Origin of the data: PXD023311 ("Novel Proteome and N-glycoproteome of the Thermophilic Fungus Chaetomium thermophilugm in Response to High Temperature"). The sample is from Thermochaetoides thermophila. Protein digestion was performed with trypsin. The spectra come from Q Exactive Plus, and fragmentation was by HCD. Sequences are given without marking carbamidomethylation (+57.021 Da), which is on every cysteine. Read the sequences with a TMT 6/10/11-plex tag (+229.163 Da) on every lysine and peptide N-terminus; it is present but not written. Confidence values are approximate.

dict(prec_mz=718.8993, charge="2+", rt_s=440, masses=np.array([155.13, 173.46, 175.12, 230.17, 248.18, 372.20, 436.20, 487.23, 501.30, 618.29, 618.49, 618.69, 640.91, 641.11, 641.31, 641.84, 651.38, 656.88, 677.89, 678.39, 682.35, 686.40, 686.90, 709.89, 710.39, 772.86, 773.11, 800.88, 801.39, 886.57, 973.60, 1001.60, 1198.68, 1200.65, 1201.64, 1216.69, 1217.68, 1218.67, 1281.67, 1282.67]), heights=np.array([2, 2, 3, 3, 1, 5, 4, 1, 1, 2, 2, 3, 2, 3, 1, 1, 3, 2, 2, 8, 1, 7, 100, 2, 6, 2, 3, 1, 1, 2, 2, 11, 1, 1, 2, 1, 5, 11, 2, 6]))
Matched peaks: 686.90 (parent-64^2) | 1001.60 (b5) | 710.39 (parent-17^2) | 372.20 (y3-64) | 436.20 (y3) | 175.12 (y1) | 230.17 (tag ion) | 709.89 (parent-18^2) | 973.60 (a5) | 886.57 (b4) | 501.30 (b5^2) | 1198.68 (b7-64) | 487.23 (y4-64)
Likeliest peptide: AKVEDM(ox)NR
P(correct): 90%
Could also be: none
Formula: C54[13C]8H107N15[15N]2O19S
Mass error: -1.3 ppm
Bonds covered: 3 of 7
Protein: 60S ribosomal protein L36 (CTHT_0066200, G0SGG0)
Location: 91-98
Protein's organism: Chaetomium thermophilum
Neutral mass: 1435.784 Da